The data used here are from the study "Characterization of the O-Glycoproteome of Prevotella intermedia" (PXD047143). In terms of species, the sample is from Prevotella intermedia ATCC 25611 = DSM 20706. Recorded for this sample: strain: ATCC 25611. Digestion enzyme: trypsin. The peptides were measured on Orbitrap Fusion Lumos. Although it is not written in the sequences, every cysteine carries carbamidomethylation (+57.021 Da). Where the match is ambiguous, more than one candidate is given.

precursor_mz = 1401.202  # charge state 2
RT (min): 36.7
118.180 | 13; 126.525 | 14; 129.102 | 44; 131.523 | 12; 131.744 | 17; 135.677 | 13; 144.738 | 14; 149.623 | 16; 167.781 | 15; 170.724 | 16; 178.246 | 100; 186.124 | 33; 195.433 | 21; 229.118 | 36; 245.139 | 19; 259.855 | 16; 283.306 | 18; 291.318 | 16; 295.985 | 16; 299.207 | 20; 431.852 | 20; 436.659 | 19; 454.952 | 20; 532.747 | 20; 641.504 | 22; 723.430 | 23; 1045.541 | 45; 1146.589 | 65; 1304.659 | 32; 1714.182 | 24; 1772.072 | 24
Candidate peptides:
1. VELGKPVAESETEGASAPANFNASNAIK (confidence 60%)
Ions assigned:
mz,ion
129.102,y1-H2O
229.118,b2
723.430,b7
1146.589,y11
1304.659,y13